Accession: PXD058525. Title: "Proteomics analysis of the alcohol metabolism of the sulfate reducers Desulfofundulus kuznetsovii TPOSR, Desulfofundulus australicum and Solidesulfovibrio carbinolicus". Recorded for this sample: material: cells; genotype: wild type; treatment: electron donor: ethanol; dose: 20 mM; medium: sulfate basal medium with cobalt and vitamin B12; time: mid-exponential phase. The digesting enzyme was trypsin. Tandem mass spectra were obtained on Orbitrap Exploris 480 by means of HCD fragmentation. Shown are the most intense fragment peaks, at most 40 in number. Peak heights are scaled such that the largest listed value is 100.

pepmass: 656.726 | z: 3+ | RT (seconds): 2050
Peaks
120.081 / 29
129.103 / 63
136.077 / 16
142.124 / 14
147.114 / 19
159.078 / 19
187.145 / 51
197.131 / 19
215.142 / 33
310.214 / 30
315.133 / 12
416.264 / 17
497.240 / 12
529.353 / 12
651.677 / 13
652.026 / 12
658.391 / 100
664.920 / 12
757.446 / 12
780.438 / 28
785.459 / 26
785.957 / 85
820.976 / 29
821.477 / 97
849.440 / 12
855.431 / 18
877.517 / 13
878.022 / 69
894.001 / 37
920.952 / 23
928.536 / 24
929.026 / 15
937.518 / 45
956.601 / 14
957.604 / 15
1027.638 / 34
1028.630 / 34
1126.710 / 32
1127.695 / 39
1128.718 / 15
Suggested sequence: LTLAGGETVVADKALIAIGR - 90%
Monoisotopic mass: 1967.1415 Da | Matched intensity: 28% | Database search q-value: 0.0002 | Source protein: Dihydrolipoyl dehydrogenase (C3Y92_06225, A0A4P6HIH4) | Precursor neutral mass: 1967.156 Da | Order not fixed by the main ion series: L1-T2, G5-V9, D12-L15, A17-R20
Fragment ions: 187.145 -> a2; 1027.638 -> y10; 215.142 -> b2; 1126.710 -> y11; 310.214 -> b3-H2O; 820.976 -> y17++; 785.459 -> y16++; 197.131 -> b2-H2O; 416.264 -> y4; 957.604 -> y9 isotope; 956.601 -> y9; 877.517 -> y18++; 529.353 -> y5; 315.133 -> AGGE internal